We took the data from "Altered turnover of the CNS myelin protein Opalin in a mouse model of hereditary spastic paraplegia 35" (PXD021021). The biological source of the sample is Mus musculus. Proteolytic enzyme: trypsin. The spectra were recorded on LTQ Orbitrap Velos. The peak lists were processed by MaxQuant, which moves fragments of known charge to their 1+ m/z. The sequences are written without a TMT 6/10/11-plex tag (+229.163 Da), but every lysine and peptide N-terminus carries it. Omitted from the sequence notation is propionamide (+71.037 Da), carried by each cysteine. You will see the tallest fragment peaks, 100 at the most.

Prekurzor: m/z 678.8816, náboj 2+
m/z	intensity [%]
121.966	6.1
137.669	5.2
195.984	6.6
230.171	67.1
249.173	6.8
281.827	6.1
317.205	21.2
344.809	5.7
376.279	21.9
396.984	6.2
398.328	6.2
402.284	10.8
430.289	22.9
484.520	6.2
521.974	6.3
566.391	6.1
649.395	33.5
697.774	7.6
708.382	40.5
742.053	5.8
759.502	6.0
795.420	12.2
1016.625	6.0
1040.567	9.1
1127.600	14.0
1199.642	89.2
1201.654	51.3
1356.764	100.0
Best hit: SLYDSWK
Assignment confidence: probable
Modified residues: only the fixed ones | Chemical formula: C58[13C]8H99N11[15N]2O17 | Monoisotopic mass: 1355.7491 Da | Error: -0.3 ppm | Intensity explained: 56% | Bonds covered: 5 of 6 | Protein match: Glutamate carboxypeptidase 2 (Folh1, O35409) | Position in protein: 494-500 | Taxon: Mus musculus
Peak annotations:
* 230.171 = whole tag
* 317.205 = b_1
* 376.279 = y_1
* 430.289 = b_2
* 649.395 = y_3
* 708.382 = b_4
* 795.420 = b_5
* 1040.567 = y_6
* 1356.764 = precursor